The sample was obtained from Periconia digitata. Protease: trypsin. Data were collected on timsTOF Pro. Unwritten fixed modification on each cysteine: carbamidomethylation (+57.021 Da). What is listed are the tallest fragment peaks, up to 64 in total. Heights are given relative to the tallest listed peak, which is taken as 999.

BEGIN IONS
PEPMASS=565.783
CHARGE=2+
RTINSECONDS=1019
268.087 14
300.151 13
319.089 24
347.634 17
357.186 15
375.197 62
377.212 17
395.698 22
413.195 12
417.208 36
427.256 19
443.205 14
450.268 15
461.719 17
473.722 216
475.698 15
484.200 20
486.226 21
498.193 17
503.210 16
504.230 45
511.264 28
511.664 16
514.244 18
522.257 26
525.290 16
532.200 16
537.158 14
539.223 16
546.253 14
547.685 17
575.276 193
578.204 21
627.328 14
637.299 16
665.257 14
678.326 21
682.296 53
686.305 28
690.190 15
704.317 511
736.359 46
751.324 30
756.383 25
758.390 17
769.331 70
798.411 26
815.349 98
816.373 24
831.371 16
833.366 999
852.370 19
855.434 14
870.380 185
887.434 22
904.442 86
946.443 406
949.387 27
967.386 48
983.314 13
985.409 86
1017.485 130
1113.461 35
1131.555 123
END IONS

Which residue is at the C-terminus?
It is arginine (R).

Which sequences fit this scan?
LAIEEAEAER
Certainty: very strong, 99%
Alternative assignments: none found

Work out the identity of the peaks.
mz,ion
833.37,y7
704.32,y6
946.44,y8
473.72,y8++
575.28,y5
1017.49,y9
815.35,y7-H2O
375.20,y3
686.31,y6-H2O
756.38,b7
486.23,y4-H2O
427.26,b4
357.19,y3-H2O
627.33,b6